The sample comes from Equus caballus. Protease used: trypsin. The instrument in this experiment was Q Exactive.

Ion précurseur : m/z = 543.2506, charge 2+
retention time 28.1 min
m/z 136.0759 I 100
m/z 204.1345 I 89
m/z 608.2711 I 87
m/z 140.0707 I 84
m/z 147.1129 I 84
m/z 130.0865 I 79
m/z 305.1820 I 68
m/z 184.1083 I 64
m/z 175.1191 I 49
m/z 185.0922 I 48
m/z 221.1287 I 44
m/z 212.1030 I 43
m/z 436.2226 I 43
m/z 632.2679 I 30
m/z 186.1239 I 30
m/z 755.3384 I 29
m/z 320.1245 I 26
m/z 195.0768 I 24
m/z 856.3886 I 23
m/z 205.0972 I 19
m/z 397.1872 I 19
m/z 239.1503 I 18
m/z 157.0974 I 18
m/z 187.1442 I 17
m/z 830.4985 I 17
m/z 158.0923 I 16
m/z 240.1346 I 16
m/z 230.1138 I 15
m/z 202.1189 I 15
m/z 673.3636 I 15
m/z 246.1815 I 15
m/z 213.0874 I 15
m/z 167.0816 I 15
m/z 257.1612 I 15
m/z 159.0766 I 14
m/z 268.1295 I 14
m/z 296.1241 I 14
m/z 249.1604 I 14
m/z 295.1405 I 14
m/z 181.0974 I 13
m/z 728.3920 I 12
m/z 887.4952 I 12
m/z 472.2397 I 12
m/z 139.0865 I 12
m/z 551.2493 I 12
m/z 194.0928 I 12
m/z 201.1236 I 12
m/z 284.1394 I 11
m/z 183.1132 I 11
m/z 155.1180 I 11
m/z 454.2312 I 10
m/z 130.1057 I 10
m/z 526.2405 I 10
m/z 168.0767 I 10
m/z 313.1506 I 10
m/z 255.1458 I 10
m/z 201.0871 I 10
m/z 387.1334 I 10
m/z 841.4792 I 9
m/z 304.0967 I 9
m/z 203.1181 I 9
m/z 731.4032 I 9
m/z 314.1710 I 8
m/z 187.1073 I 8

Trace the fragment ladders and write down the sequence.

The precursor is at m/z 543.2506, its charge is 2+, and its neutral mass is 1084.487 Da.

Series: y; read from: C-terminus; start: water plus a proton (19.018):
y1 147.1129: +128.0951 = K
y2 204.1345: +57.0216 = G
y3 305.1820: +101.0475 = T
y4 436.2226: +131.0406 = M
y5 551.2493: +115.0267 = D
y6 608.2711: +57.0218 = G
y7 755.3384: +147.0673 = F
y8 856.3886: +101.0502 = T
Interval from the last y ion to the full peptide (MH+): 229.11 = possibly Q + T

Result: <229.11>TFGDMTGK, incomplete where a mass is shown.

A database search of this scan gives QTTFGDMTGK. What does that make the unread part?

QT accounts for the 229.11 gap (calc. 229.106).
Total: 1084.486 Da calculated, 1084.487 Da from the precursor.

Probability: 99%
Fragment annotation: [(130.0865, "y1-NH3"), (147.1129, "y1"), (159.0766, "internal-TG"), (186.1239, "y2-H2O"), (187.1073, "y2-NH3"), (202.1189, "a2"), (204.1345, "y2"), (205.0972, "internal-FG"), (212.1030, "b2-H2O"), (213.0874, "b2-NH3"), (230.1138, "b2"), (296.1241, "y6-NH3 2+"), (304.0967, "internal-GDM"), (305.1820, "y3"), (313.1506, "b3-H2O"), (320.1245, "internal-FGD"), (436.2226, "y4"), (551.2493, "y5"), (608.2711, "y6"), (632.2679, "b6-H2O"), (755.3384, "y7"), (856.3886, "y8")]